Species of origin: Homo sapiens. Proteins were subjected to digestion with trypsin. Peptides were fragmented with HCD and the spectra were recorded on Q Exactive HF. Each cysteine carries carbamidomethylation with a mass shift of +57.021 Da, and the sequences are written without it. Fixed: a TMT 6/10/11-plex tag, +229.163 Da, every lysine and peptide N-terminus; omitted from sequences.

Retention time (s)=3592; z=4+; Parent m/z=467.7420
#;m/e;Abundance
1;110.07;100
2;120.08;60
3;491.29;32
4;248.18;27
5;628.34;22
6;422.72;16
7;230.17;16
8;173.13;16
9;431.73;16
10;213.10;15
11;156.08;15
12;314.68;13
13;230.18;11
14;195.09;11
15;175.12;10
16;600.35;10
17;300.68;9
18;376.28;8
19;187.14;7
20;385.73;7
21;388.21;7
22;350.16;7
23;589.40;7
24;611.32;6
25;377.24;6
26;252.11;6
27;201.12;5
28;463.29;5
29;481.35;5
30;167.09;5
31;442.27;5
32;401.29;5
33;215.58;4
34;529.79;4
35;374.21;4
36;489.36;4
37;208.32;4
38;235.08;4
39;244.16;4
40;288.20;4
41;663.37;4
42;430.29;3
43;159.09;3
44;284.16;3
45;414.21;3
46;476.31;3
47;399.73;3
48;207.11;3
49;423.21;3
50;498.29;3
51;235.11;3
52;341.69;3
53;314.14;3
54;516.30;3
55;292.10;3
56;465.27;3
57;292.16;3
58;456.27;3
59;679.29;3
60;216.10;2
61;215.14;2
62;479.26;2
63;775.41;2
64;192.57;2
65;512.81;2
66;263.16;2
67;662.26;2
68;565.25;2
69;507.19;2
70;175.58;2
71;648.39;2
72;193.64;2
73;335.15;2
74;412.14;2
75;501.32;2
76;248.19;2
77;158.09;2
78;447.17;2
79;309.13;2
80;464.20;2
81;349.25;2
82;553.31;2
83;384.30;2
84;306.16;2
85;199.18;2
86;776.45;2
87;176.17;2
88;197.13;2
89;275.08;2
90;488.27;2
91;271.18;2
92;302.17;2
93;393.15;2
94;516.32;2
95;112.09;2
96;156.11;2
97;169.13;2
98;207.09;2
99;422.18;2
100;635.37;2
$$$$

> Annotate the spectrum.
- 156.08: y1
- 213.10: y2
- 350.16: y3
- 175.58: y3²⁺
- 464.20: y4
- 565.25: y5
- 679.29: y6
- 414.21: y11³⁺
- 377.24: b1
- 491.29: b2
- 628.34: b3
- 314.68: b3²⁺
- 775.41: b4
- 388.21: b4²⁺
- 431.73: b5²⁺
- 488.27: b6²⁺
- 195.09: y2-H2O
- 447.17: y4-NH3
- 662.26: y6-NH3
- 611.32: b3-NH3
- 306.16: b3-NH3²⁺
- 422.72: b5-H2O²⁺
- 423.21: b5-NH3²⁺
- 479.26: b6-H2O²⁺
- 529.79: b7-H2O²⁺
- 349.25: a1
- 463.29: a2
- 600.35: a3
- 173.13: int(SL-CO)
- 187.14: int(LT-CO)
- 197.13: int(LT-H2O)
- 201.12: int(SL)
- 207.11: int(FS-CO)
- 215.14: int(LT)
- 216.10: int(NT)
- 235.11: int(FS)
- 252.11: int(NH)
- 284.16: int(SLT-H2O)
- 302.17: int(SLT)
- 309.13: int(NHG)
- 110.07: immonium H
- 120.08: immonium F
- 230.17: intact tag

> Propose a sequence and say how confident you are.
FNHFSLTLNTNHGH
ID confidence: 0.99